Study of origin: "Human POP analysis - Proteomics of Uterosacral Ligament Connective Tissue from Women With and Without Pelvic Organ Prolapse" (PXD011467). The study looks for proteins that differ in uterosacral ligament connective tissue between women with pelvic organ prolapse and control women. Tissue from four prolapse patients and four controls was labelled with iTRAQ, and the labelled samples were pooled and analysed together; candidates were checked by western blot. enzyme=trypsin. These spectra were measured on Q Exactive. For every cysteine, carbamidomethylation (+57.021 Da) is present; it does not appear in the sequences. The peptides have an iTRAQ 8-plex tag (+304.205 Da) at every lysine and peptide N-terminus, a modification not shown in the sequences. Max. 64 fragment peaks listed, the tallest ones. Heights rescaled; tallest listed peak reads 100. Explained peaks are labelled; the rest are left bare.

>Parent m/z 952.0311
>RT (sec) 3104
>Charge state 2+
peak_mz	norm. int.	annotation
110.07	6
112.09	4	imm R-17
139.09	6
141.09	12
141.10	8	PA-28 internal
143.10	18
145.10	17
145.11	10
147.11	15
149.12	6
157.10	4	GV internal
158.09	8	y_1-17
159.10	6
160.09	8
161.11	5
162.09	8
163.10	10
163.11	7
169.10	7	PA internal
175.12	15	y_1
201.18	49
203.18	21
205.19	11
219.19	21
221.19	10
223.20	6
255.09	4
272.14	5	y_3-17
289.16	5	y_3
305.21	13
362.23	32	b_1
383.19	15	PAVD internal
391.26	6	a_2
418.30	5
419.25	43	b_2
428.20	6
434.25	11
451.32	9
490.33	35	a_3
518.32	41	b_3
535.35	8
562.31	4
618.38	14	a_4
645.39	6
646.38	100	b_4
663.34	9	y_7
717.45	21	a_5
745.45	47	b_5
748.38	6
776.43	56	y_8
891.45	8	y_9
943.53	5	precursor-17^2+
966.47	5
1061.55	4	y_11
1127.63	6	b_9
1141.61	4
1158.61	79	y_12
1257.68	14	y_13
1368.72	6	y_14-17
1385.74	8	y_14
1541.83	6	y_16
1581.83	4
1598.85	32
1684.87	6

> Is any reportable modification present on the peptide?
No, there is none to report.

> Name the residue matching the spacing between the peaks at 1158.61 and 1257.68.
The two peaks differ by 99.07; this matches valine (V), residue mass 99.07.

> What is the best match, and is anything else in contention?
GGVQVPAVDISSSLGGR, 0.99

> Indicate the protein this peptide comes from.
Neuroblast differentiation-associated protein AHNAK (AHNAK, Q09666), residues 271 to 287.

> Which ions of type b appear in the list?
b1, b2, b3, b4, b5 and b9.